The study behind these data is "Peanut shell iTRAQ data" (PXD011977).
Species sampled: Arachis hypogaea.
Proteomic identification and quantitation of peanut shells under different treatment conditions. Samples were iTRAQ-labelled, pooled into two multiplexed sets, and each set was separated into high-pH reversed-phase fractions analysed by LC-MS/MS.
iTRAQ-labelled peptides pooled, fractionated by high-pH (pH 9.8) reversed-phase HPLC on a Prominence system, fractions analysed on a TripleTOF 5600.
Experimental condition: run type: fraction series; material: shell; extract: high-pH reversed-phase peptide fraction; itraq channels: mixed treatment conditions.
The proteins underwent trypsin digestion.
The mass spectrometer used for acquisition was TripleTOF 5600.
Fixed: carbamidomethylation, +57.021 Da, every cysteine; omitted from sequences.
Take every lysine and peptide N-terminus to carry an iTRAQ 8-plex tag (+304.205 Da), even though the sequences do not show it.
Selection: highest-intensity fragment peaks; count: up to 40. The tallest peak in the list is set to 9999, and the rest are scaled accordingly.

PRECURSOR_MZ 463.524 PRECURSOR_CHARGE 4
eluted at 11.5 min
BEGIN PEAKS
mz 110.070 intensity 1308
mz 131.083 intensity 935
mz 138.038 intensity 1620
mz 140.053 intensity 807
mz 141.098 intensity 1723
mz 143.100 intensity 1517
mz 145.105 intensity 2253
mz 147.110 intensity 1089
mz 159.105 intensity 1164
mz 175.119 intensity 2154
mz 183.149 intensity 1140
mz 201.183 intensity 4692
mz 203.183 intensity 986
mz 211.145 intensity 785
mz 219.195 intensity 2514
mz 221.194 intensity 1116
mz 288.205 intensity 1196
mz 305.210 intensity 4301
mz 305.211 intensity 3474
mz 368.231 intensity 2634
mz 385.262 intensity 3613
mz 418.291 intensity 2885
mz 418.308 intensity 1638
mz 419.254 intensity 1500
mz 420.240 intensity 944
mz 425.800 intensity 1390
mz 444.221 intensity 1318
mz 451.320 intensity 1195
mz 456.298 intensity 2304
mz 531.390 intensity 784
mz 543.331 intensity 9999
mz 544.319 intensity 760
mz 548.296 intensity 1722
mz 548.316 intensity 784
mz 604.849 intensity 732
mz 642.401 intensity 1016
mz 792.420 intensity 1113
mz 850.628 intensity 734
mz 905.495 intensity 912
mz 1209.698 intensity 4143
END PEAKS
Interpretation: IKEDDVSAPLR (99%)
Mods: only the fixed ones
Chemical formula: C67[13C]14H139N21[15N]2O25
Theoretical neutral mass: 1850.0723 Da
Explained intensity: 43%
Cleavages seen: 8 of 10
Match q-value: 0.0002
Matched peaks:
y1 175.119
int(PL-CO) 183.149
int(PL) 211.145
y2 288.205
y3-NH3 368.231
y3 385.262
b1 418.291
b2(2+) 425.800
y4 456.298
y5 543.331
y6 642.401
b5 1209.698